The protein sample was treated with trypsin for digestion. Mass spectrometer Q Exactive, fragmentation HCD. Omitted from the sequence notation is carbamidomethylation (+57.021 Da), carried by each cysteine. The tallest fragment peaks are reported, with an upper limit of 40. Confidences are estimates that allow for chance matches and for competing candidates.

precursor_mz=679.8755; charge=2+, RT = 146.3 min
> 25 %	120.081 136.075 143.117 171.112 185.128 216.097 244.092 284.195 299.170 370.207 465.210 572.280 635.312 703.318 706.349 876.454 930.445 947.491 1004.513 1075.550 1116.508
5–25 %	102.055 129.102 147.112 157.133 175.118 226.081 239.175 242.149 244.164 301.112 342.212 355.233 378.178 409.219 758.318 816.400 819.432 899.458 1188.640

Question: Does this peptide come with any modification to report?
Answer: No, nothing to report.

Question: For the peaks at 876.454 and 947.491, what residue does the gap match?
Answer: The observed gap, 71.037, agrees with the residue mass of alanine (A), 71.037.

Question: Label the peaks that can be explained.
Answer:
- 147.112: y1+ +K
- 378.178: y3+ +CA
- 465.210: y4+ +S
- 635.312: y6+ +GL
- 706.349: y7+ +A
- 819.432: y8+ +L
- 876.454: y9+ +G
- 947.491: y10+ +A
- 1004.513: y11+ +G
- 1075.550: y12+ +A
- 1188.640: y13+ +I
- 171.112: b2+ +VA
- 284.195: b3+ +I
- 355.233: b4+ +A
- 129.102: y1-H2O+
- 143.117: a2+
- 157.133: internal-AI-CO
- 185.128: internal-AI
- 242.149: internal-IAG
- 299.170: internal-GAGL

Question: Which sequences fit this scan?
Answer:
1) VAIAGAGLAGLSCAK 99%

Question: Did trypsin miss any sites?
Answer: Zero missed sites.

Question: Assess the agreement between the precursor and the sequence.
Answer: The theoretical m/z is 679.8767, which gives an error of -1.7 ppm.

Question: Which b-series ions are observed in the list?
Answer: b2, b3 and b4.

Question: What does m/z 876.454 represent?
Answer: m/z 876.454 is labelled y9+, which refers to the last 9 residues (GLAGLSCAK), charge 1+.